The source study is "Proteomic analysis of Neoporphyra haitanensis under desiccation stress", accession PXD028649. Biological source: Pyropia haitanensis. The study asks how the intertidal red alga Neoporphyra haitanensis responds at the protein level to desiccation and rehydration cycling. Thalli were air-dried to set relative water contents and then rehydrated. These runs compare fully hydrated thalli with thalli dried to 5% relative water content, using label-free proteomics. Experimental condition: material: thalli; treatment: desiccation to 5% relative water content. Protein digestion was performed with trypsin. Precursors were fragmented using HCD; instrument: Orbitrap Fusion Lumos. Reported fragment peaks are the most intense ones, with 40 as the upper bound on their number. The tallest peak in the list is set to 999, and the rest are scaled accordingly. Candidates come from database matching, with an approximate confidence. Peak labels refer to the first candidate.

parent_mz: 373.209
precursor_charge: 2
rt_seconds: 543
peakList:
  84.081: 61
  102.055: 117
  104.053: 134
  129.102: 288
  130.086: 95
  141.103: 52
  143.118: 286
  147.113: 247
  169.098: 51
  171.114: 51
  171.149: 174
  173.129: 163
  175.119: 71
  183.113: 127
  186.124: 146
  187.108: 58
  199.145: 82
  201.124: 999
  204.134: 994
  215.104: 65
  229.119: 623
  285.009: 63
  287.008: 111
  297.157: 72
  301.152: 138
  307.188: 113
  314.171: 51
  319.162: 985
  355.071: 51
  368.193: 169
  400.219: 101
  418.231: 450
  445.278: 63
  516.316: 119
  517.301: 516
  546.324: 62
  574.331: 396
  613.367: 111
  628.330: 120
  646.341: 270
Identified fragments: y1 +K 147.11, y2 +G 204.13, y3 +D 319.16, y4 +V 418.23, y5 +V 517.30, y6 +E 646.34, b2 +VE 229.12, y1-H2O 129.10, y1-NH3 130.09, y2-H2O 186.12, y2-NH3 187.11, y3-H2O 301.15, y4-H2O 400.22, y6-H2O 628.33, a2 201.12, int. VV-CO 171.15, int. VV 199.15, int. VD 215.10, int. VVD 314.17, K-NH3 immonium 84.08, E immonium 102.06
Proposed peptides:
  VEVVDGK 0.99
Modified residues: none
Monoisotopic mass: 744.4018 Da
Matched intensity: 74%
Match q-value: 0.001
Neutral mass: 744.403 Da
Residues the ladder does not order: none